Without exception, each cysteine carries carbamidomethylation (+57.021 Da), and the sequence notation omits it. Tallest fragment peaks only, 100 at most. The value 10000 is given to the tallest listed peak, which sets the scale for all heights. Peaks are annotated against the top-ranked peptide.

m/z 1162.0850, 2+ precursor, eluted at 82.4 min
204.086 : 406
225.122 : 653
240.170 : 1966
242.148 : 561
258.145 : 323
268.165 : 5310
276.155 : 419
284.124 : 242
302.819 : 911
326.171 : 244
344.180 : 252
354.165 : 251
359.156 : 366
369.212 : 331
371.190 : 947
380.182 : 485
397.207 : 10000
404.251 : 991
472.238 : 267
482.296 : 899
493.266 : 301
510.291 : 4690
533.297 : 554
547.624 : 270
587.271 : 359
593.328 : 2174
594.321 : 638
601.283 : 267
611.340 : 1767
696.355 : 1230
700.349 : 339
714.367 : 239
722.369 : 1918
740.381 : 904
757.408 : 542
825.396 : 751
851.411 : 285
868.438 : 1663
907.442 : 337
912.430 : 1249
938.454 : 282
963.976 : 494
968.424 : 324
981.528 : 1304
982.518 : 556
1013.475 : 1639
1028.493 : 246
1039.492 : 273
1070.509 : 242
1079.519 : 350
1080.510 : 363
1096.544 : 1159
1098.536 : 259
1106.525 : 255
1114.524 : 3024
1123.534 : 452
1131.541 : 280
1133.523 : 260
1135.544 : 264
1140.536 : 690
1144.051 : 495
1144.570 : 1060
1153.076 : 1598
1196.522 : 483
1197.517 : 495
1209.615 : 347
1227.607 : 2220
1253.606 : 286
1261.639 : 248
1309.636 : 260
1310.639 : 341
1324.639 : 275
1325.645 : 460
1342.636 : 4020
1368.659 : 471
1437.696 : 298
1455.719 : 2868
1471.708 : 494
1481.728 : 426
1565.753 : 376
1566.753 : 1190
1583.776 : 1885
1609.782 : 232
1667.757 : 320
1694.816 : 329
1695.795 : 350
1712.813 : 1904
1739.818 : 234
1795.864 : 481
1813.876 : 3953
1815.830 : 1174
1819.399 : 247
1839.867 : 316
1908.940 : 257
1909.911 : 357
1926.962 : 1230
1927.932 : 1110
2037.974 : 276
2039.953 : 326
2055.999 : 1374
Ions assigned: b3 (397.207); b2 (268.165); b4 (510.291); y11 (1342.636); y15 (1813.876); y9 (1114.524); y12 (1455.719); y10 (1227.607); b5-H2O (593.328); a2 (240.170); b6-H2O (722.369); y14 (1712.813); y13 (1583.776); b5 (611.340); b7 (868.438); y8 (1013.475); precursor-H2O^2 (1153.076); y17 (2055.999); b8 (981.528); y7 (912.430); y5 (696.355); y16 (1926.962); y13-NH3 (1566.753); b9 (1096.544); y3 (404.251); int. QEI (371.190); b6 (740.381); a4 (482.296); y6 (825.396); int. QL (242.148); y4 (533.297); y16^2 (963.976); b3-NH3 (380.182); y15-H2O (1795.864); b13-NH3 (1481.728); y2 (276.155); y13-H2O (1565.753); int. TEQ (359.156); b18-NH3^2 (1080.510); y16-NH3 (1909.911); b9-NH3 (1079.519); y14-NH3 (1695.795); y15^2 (907.442); a3 (369.212); y14-H2O (1694.816); y2-H2O (258.145); b4-NH3 (493.266); y12-H2O (1437.696); b7-NH3 (851.411); y17-H2O (2037.974); y11-H2O (1324.639); int. QEIT (472.238); y16-H2O (1908.940); int. EIT (344.180); y17^2 (1028.493); int. EIT-H2O (326.171); b14-H2O (1609.782)
Candidates, best first: {"[Delta:H(2)C(2)]-IQEITEQLDITTSEYEKEK": "55%", "another sequence or form": "45%"}

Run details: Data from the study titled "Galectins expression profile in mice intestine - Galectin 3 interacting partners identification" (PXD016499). This one is from Mus musculus. The sample: strain: C57BL/6; material: jejunum enterocytes. Digestion: trypsin. Dissociation method: HCD.